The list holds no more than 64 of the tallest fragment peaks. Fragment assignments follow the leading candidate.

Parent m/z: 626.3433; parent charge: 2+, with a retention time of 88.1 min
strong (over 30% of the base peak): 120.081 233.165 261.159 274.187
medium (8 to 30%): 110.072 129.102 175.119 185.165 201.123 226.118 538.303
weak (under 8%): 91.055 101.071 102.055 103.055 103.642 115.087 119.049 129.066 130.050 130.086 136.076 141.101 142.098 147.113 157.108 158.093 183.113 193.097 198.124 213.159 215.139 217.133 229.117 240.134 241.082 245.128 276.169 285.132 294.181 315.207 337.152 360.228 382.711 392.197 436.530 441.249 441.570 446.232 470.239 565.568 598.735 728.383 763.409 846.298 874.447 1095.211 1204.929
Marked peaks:
147.113,y1
294.181,y2
441.249,y3
538.303,y4
763.409,y6
261.159,b2
360.228,b3
129.102,y1-H2O
130.086,y1-NH3
276.169,y2-H2O
874.447,y7-H2O
233.165,a2
185.165,internal LV-CO
198.124,internal PQ-CO
201.123,internal VE-CO
213.159,internal LV
217.133,internal PF-CO
226.118,internal PQ
229.117,internal VE
245.128,internal PF
392.197,internal PFF
470.239,internal PQPF
101.071,imm Q
102.055,imm E
120.081,imm F
Candidates:
* FLVEPQPFFK [99%]
PTMs: none; Elemental formula: C64H90N12O14; Monoisotopic mass: 1250.6699 Da; Backbone bonds with an ion: 7 of 9; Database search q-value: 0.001; Protein: Short chain dehydrogenase family protein (BG04_540, A0A0B6A9S6); Residues: 104-113; Species: Priestia megaterium; Order not shown by the fragments: F1-L2, P5-Q6

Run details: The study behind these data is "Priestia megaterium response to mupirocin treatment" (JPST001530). The analysed material came from Priestia megaterium NBRC 15308 = ATCC 14581. The sample: strain: NBRC 15308 (ATCC 14581). Proteolysis: trypsin. Instrument used: Q Exactive.